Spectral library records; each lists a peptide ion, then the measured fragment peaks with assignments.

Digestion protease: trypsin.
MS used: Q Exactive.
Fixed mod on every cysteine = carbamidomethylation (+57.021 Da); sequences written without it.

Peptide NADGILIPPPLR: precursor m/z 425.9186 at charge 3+
<pre>
- mz 98.06 intens 2
- mz 120.08 intens 54
- mz 126.06 intens 5
- mz 129.10 intens 18
- mz 147.11 intens 5
- mz 158.09 intens 4 [a2]
- mz 166.09 intens 8
- mz 169.13 intens 14
- mz 175.12 intens 9 [y1]
- mz 177.10 intens 28
- mz 183.15 intens 3
- mz 186.09 intens 6 [b2]
- mz 195.11 intens 2 [internal-PP]
- mz 197.13 intens 12
- mz 201.12 intens 6
- mz 205.10 intens 5
- mz 209.09 intens 2
- mz 218.15 intens 7
- mz 226.12 intens 9
- mz 226.16 intens 2
- mz 229.12 intens 3
- mz 244.13 intens 3
- mz 254.15 intens 3
- mz 284.12 intens 8
- mz 286.14 intens 5 [internal-DGI]
- mz 296.20 intens 10
- mz 298.14 intens 6
- mz 316.15 intens 5
- mz 320.12 intens 2
- mz 325.22 intens 4
- mz 339.17 intens 2
- mz 341.11 intens 4 [b4-NH3]
- mz 358.14 intens 9 [b4]
- mz 368.23 intens 4 [y3-NH3]
- mz 369.18 intens 3
- mz 369.21 intens 4
- mz 385.26 intens 16 [y3]
- mz 397.21 intens 13
- mz 408.19 intens 4
- mz 411.22 intens 4
- mz 418.27 intens 6
- mz 422.28 intens 5
- mz 424.29 intens 9
- mz 443.23 intens 7 [a5]
- mz 452.29 intens 3
- mz 454.19 intens 6 [b5-NH3]
- mz 465.28 intens 8 [y4-NH3]
- mz 471.22 intens 8 [b5]
- mz 482.31 intens 63 [y4]
- mz 510.29 intens 7
- mz 531.35 intens 3
- mz 539.28 intens 3
- mz 539.32 intens 3
- mz 556.31 intens 3 [a6]
- mz 562.34 intens 3 [y5-NH3]
- mz 579.36 intens 100 [y5]
- mz 584.30 intens 4 [b6]
- mz 625.30 intens 3
- mz 640.33 intens 2
- mz 646.38 intens 14
- mz 692.44 intens 3 [y6]
- mz 753.42 intens 3
- mz 834.51 intens 2
- mz 980.57 intens 4
</pre>
Estimated probability: 99%